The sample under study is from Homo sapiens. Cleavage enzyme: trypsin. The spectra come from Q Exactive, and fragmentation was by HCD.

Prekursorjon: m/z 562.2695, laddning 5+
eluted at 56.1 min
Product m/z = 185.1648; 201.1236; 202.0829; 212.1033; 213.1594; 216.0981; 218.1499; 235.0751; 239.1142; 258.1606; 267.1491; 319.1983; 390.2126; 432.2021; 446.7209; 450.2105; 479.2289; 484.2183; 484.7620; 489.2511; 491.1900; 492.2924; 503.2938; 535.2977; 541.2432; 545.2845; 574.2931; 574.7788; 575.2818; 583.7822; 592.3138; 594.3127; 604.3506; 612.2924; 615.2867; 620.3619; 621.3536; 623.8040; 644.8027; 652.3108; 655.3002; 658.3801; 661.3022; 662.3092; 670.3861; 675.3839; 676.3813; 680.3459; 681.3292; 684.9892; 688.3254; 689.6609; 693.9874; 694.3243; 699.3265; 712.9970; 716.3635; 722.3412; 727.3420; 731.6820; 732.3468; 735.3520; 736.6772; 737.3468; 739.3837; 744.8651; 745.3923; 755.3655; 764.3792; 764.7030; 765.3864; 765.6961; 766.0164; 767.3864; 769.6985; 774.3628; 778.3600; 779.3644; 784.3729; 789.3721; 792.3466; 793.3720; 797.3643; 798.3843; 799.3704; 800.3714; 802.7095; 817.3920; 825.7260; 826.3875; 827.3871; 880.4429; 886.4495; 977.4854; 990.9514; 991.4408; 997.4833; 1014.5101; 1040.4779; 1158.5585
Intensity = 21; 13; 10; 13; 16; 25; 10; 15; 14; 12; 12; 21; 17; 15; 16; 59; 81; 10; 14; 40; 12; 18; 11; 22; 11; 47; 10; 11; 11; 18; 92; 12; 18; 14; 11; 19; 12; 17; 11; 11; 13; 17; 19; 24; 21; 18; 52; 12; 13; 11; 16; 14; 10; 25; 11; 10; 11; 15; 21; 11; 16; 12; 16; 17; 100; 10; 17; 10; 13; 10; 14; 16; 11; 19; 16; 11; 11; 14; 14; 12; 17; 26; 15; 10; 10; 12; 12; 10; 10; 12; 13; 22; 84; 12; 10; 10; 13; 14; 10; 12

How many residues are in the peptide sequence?
The peptide has 27 residues.

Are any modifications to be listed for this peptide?
Yes, it has oxidation on M9 and carbamidomethylation on C24.

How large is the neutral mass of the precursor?
The calculation (m/z − 1.00728) × 5 returns 2806.311 Da.

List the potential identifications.
HTGPGILSM[Oxidation]ANAGPNTNGSQFFIC[Carbamidomethyl]TAK (confident)

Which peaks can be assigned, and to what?
739.3837 is y6, 592.3138 is y5, 886.4495 is y7, 479.2289 is y4, 450.2105 is b5, 676.3813 is b7, 545.2845 is b6-18, 216.0981 is int. NT, 319.1983 is y3, 583.7822 is b12^2, 446.7209 is b9-18^2, 235.0751 is int. SM[Oxidation], 432.2021 is b5-18, 784.3729 is y14-17^2, 1014.5101 is y8, 239.1142 is b2, 612.2924 is b13^2, 212.1033 is int. PN, 997.4833 is y8-17, 201.1236 is y2-17, 735.3520 is y13-18^2, 1158.5585 is y10, 652.3108 is b14-17^2, 575.2818 is y5-17, 574.7788 is b12-18^2, 218.1499 is y2, 484.2183 is int. PNTNG

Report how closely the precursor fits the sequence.
The theoretical m/z is 562.2706, which gives an error of -2.0 ppm.

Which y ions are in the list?
y2, y3, y4, y5, y6, y7, y8 and y10.